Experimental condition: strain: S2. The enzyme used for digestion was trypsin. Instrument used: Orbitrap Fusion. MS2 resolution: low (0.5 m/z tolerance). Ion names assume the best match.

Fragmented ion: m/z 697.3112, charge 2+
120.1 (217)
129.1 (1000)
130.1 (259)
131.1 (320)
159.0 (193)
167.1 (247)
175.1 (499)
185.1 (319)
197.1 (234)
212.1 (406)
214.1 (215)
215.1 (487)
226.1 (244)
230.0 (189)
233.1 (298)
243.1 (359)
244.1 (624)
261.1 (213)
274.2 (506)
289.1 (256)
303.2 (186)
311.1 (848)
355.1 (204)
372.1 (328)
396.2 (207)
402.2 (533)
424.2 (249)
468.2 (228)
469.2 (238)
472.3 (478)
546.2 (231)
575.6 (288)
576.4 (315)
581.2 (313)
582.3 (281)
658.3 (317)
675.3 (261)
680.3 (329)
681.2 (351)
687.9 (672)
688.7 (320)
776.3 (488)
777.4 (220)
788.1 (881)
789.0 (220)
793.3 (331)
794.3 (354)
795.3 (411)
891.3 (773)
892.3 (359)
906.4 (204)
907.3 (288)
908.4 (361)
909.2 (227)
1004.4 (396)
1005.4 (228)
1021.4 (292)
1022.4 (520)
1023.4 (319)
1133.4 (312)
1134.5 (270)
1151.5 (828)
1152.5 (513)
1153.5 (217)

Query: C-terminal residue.
R (arginine).

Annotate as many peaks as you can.
| m/z | ion |
|---|---|
| 175.1 | y1 +R |
| 546.2 | y4 +ELE |
| 675.3 | y5 +E |
| 776.3 | y6 +T |
| 891.3 | y7 +D |
| 1004.4 | y8 +L |
| 1133.4 | y9 +E |
| 261.1 | b2 +EM |
| 243.1 | b2-H2O |
| 372.1 | b3-H2O |
| 233.1 | a2 |
| 777.4 | y6 13C |
| 892.3 | y7 13C |
| 1005.4 | y8 13C |
| 1134.5 | y9 13C |

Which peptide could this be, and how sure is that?
1. EMELDTEELER (99%)

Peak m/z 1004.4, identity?
The m/z 1004.4 peak is y8, meaning the last 8 residues (LDTEELER), charge 1+.